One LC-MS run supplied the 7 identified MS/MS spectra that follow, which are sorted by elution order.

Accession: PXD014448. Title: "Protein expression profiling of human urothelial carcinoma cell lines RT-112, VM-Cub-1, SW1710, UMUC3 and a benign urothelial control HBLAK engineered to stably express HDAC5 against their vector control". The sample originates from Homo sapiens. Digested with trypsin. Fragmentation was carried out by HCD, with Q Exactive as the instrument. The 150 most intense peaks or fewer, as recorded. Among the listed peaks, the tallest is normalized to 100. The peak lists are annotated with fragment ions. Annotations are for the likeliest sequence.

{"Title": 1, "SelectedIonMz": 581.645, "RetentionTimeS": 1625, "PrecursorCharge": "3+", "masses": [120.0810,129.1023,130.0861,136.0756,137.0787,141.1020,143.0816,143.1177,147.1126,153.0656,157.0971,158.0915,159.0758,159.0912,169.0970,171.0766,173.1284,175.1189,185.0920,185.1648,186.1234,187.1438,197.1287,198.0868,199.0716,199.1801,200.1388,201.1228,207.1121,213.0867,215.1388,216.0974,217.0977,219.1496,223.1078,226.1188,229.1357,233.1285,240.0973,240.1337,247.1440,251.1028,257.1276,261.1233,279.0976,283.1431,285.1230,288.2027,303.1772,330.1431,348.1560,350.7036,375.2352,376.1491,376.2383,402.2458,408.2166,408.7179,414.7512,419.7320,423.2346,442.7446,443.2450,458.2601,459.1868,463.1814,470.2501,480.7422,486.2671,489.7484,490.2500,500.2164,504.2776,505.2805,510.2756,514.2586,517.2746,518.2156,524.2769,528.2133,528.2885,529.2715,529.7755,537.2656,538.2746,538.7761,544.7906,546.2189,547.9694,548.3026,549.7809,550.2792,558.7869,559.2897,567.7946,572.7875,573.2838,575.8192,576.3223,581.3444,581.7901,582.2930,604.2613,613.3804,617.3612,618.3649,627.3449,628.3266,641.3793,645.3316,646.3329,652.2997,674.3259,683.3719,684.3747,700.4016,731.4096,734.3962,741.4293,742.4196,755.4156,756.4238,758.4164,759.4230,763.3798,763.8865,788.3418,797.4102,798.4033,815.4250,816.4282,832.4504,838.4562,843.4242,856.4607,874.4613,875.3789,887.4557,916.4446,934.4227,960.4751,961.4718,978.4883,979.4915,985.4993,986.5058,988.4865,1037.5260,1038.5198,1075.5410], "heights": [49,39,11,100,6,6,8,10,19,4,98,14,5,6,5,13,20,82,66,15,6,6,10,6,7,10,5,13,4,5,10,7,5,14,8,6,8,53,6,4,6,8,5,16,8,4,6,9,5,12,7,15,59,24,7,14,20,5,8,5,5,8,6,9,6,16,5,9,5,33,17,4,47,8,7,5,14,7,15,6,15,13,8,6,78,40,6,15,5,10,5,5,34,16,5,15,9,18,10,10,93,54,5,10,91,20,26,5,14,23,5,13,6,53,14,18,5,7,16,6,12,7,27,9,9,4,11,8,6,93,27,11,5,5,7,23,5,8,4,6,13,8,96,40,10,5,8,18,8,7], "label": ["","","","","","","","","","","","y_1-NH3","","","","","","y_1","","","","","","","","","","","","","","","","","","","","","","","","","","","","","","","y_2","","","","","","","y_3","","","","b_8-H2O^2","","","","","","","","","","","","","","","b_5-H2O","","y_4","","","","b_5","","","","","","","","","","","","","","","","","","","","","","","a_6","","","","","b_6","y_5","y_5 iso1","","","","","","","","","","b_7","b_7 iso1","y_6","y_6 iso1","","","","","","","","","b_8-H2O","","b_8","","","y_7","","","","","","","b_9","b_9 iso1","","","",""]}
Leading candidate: RNLGSINTELQDVQR
Confidence: 0.90
PTMs: none
Protein match: Vesicle-trafficking protein SEC22b (SEC22B, O75396)

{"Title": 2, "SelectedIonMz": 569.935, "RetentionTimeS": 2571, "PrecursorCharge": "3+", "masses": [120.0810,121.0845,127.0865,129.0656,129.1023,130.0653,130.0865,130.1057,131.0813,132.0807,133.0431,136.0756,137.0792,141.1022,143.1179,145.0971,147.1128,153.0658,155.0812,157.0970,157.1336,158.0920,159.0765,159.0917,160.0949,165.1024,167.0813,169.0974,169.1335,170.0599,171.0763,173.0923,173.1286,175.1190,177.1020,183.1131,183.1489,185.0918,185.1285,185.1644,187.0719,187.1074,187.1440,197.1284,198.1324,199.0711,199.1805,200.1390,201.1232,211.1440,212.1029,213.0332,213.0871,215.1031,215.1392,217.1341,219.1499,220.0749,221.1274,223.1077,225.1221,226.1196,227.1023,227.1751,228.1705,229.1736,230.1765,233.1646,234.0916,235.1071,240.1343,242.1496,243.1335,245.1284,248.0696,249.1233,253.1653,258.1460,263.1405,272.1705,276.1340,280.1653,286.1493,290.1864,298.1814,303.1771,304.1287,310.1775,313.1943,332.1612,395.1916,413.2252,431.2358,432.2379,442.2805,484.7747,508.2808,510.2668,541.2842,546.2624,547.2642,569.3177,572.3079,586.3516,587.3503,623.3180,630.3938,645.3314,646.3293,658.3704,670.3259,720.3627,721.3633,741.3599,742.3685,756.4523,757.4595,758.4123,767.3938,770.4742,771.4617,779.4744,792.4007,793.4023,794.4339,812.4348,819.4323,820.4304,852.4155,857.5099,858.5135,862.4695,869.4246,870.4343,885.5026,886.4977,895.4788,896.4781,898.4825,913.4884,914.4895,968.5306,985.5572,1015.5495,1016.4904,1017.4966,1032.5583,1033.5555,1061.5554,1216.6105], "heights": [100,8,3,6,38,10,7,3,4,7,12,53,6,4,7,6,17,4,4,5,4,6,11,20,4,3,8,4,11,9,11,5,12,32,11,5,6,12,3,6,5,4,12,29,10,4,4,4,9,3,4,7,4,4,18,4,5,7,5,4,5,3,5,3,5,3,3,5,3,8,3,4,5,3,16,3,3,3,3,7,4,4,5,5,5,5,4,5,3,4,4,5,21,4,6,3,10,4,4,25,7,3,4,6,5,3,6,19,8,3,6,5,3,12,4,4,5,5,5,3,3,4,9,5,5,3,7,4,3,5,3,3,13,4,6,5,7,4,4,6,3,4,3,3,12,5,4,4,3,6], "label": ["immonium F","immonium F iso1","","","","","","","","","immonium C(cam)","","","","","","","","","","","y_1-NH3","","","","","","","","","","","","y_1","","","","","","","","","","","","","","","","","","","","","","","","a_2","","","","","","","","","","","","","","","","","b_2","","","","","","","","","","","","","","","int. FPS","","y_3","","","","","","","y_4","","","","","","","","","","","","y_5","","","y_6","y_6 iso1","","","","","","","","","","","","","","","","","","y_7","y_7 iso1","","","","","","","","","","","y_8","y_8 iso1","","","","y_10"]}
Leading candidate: SC(cam)FPSLFQAEQTHR
Confidence: 0.99
PTMs: carbamidomethylation on C2
Protein match: Protoporphyrinogen oxidase (PPOX, P50336)
Looks chimeric with: ATIRPWSTFVDQQR, 3+, precursor 568.97. Ions: b_2 173.0923, y_2 303.1771, y_3 431.2358, b_4 442.2805, y_4 546.2624, y_5 645.3314, y_6 792.4007, b_8 913.4884

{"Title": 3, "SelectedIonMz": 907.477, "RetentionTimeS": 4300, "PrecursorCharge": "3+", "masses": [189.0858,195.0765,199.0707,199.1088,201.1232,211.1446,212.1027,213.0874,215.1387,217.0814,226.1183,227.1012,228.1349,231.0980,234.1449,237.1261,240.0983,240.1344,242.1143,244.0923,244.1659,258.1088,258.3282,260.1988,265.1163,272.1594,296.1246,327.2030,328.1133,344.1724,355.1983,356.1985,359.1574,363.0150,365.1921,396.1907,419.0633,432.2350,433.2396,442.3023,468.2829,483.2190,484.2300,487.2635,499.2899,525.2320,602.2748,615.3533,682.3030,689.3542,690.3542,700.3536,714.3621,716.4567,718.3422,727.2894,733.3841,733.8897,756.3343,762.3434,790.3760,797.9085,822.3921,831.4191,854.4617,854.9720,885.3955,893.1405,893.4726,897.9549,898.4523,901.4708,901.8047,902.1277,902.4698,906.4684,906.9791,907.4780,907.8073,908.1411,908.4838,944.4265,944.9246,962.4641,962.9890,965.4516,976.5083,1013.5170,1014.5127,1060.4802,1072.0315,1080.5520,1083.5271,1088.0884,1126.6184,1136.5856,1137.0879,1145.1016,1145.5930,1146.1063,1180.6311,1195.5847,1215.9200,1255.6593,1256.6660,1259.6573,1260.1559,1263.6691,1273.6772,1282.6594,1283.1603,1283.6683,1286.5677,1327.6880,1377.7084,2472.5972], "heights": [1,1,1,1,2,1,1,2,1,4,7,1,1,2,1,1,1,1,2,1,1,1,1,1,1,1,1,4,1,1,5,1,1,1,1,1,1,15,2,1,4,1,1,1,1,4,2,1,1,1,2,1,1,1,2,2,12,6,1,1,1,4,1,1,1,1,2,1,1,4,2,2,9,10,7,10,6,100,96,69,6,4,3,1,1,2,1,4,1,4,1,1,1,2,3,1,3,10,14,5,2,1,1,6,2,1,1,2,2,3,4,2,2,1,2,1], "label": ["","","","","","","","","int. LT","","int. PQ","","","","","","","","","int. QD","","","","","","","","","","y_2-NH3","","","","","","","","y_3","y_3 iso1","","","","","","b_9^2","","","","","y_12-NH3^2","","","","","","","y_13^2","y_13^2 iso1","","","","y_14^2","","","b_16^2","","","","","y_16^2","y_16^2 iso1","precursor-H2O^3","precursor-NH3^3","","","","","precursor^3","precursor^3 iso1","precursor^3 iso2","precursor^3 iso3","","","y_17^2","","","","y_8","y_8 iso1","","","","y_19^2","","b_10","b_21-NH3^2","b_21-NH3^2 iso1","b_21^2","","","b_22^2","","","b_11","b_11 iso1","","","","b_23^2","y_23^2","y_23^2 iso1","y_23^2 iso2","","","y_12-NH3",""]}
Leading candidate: RLTAIIEEAEEAPGARPQLQDAWR
Confidence: 0.90
PTMs: none
Protein match: Epiplakin (EPPK1, P58107)

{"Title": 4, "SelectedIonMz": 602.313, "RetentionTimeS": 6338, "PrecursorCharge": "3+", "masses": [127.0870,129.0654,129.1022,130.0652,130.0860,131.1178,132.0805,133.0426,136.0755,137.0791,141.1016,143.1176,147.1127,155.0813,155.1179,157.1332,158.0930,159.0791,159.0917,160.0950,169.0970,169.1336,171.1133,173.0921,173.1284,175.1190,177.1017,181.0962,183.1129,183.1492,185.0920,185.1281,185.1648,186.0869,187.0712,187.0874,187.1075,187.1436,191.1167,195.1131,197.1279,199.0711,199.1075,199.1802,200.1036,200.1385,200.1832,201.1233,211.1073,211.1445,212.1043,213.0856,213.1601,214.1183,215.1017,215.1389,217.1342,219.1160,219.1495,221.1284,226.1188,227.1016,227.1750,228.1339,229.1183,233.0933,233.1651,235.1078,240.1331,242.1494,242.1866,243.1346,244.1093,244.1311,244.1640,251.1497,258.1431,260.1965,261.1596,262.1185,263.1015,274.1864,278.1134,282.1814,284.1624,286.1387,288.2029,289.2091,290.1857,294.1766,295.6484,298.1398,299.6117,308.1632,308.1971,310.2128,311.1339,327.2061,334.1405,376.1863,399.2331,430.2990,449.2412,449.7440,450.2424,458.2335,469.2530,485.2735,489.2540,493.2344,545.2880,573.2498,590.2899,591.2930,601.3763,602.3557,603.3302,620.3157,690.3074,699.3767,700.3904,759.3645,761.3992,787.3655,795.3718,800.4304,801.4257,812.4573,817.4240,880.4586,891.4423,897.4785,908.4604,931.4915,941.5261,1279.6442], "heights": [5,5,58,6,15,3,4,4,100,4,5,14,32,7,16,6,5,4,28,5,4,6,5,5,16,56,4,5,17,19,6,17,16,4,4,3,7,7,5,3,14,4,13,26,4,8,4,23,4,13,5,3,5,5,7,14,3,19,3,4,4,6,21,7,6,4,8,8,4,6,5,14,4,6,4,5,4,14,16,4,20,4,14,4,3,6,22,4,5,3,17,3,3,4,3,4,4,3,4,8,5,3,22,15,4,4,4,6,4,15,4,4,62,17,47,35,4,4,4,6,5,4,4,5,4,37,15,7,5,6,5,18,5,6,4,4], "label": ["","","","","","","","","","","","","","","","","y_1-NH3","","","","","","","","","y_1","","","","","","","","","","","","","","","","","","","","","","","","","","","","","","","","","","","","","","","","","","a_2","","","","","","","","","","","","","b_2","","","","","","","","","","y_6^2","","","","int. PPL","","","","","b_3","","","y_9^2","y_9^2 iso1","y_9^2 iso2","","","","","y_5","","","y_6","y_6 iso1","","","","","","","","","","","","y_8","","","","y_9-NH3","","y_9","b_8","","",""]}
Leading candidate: FDLLASNFPPLPGSSSR
Confidence: 0.90
PTMs: none
Protein match: La-related protein 4 (LARP4, Q71RC2)

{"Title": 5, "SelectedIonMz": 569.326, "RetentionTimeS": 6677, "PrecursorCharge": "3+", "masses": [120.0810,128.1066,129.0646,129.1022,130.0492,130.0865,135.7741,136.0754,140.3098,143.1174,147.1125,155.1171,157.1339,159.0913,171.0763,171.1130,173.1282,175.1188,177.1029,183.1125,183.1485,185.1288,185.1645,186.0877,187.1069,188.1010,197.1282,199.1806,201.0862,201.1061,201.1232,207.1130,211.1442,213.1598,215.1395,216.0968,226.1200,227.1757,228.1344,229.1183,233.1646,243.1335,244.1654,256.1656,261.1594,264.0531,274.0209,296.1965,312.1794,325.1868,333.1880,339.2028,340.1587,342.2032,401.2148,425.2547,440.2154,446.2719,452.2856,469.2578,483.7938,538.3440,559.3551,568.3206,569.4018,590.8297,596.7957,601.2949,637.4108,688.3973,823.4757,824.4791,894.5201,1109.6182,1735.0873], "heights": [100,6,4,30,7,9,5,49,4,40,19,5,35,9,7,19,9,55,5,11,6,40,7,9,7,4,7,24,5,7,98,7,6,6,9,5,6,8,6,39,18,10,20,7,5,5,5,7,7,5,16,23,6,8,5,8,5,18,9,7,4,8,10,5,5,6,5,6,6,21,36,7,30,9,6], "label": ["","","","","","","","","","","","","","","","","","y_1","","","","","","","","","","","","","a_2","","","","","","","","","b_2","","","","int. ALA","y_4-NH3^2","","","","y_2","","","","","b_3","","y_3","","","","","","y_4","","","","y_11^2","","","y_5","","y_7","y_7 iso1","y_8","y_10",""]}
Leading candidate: DLIALANTAGEVLLHR
Confidence: 0.99
PTMs: none
Protein match: Anaphase-promoting complex subunit 4 (ANAPC4, Q9UJX5)

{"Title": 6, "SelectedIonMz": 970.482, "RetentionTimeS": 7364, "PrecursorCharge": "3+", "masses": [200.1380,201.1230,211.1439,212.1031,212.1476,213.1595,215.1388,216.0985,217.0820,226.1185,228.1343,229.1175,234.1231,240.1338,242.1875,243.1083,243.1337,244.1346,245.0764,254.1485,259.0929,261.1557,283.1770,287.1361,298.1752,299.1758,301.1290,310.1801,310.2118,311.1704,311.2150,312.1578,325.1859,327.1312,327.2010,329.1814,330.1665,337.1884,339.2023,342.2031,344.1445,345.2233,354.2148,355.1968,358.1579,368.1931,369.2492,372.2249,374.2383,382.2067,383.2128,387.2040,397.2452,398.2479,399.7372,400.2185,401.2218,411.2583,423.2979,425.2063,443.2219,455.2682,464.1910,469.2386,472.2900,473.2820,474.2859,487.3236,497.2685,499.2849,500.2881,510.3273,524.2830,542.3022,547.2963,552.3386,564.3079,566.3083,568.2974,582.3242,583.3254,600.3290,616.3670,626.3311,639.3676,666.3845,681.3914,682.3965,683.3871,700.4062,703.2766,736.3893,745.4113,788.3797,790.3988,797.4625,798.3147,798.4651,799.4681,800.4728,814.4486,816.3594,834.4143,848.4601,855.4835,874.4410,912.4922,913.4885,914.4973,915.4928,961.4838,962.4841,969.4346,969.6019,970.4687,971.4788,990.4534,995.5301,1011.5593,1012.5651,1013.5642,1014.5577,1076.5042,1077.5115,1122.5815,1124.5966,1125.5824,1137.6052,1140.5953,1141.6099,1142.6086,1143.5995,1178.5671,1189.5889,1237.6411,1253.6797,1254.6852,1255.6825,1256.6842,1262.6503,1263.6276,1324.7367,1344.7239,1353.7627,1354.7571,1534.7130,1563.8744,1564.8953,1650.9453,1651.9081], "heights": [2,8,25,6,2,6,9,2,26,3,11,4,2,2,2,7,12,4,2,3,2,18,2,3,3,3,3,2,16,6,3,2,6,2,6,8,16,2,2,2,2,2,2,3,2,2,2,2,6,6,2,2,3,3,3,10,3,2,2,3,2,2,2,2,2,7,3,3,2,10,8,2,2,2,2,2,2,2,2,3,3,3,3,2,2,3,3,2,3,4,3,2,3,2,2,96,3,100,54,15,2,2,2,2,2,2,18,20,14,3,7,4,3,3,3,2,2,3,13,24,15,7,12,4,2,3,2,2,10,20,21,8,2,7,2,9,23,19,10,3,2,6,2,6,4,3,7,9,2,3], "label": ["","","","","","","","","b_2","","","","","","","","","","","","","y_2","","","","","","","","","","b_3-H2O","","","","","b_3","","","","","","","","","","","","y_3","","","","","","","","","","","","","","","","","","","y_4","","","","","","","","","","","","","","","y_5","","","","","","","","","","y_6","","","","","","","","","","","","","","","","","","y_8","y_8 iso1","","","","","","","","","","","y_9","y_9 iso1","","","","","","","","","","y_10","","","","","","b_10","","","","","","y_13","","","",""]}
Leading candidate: SELVNWYLKEIESEIDSEEELINK
Confidence: 0.90
PTMs: none
Protein match: DNA replication licensing factor MCM6 (MCM6, Q14566)

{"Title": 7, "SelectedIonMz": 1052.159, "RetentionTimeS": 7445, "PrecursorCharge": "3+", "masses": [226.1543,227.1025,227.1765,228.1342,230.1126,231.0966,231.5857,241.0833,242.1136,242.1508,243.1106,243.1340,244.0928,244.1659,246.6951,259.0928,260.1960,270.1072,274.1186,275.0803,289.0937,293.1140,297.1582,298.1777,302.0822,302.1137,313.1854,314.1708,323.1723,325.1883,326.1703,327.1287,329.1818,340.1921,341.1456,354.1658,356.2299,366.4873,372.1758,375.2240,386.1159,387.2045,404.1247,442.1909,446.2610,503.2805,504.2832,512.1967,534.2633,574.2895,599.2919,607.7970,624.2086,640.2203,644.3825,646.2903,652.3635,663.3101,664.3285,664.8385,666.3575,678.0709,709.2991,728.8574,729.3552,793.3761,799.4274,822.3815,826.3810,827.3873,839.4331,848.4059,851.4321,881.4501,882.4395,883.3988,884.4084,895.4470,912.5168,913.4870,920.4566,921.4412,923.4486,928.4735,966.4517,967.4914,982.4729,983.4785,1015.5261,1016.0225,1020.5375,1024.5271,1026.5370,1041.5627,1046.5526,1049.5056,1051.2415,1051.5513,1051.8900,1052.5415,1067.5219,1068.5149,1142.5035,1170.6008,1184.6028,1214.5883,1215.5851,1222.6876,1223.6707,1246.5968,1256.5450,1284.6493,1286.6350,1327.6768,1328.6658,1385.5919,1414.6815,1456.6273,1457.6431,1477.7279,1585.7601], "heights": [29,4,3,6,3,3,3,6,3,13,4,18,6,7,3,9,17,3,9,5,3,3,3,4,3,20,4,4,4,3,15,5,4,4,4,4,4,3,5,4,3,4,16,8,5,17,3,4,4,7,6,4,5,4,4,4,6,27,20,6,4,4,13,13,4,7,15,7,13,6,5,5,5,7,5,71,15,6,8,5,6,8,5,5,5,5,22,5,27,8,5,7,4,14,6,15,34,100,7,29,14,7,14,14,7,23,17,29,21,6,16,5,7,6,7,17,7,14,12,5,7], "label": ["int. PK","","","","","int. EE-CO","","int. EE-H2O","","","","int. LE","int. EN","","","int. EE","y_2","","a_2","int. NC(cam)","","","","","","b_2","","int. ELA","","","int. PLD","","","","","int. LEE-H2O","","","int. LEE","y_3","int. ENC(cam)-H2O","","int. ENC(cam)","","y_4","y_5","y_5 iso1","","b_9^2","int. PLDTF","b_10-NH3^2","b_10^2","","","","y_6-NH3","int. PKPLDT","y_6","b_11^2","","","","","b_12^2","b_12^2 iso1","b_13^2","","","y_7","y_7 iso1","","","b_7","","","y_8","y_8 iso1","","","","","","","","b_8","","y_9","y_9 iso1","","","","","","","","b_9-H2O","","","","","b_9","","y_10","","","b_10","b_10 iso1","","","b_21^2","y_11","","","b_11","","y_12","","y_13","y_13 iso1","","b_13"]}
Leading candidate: DWNPKPLDTFLEELAENC(cam)VGYC(cam)GADIK
Confidence: 0.99
PTMs: carbamidomethylation on C18 and carbamidomethylation on C22
Protein match: ATPase family AAA domain-containing protein 2 (ATAD2, Q6PL18)